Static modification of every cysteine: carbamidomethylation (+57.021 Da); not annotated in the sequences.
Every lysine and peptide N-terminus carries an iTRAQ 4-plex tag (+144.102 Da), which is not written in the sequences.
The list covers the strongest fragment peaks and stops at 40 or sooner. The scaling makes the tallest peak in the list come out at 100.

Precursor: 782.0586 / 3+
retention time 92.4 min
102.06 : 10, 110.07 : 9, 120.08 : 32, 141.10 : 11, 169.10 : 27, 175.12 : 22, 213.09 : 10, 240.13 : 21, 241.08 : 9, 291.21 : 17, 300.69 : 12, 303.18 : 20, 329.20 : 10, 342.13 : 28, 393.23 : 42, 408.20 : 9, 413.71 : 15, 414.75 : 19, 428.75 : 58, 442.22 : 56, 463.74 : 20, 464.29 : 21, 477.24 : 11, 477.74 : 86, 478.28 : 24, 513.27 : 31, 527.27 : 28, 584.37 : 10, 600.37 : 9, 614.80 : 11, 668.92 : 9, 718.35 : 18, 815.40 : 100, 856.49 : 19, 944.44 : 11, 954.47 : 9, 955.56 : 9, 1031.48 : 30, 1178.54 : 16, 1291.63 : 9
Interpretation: KNS(ph)GAGAVLFSEPSAQEQR
Confidence: confident, 99%
Modified residues: phosphorylation on S3; Theoretical neutral mass: 2343.1464 Da; Bonds covered: 11 of 18; Protein match: NHS-like protein 1 (Nhsl1, Q8CAF4); Protein positions: 1077-1095; Species: Mus musculus; Observed mass: 2343.154 Da
Ion assignments: [(175.12, "y1"), (303.18, "y2"), (718.35, "y6"), (815.40, "y7"), (408.20, "y7^2"), (944.44, "y8"), (1031.48, "y9"), (1178.54, "y10"), (1291.63, "y11"), (413.71, "b5^2"), (442.22, "b6^2"), (954.47, "b7"), (477.74, "b7^2"), (527.27, "b8^2"), (600.37, "b3-H3PO4"), (300.69, "b3-H3PO4^2"), (329.20, "b4-H3PO4^2"), (393.23, "b6-H3PO4^2"), (856.49, "b7-H3PO4"), (428.75, "b7-H3PO4^2"), (955.56, "b8-H3PO4"), (478.28, "b8-H3PO4^2"), (477.24, "int. LFSE"), (102.06, "imm. E"), (120.08, "imm. F")]

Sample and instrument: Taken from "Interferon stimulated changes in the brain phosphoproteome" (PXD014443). Derived from Mus musculus. Conditions of this sample: material: primary astrocytes; extract: singly phosphorylated peptides; fraction: 2. Protein digestion was performed with trypsin. The instrument used was Q Exactive.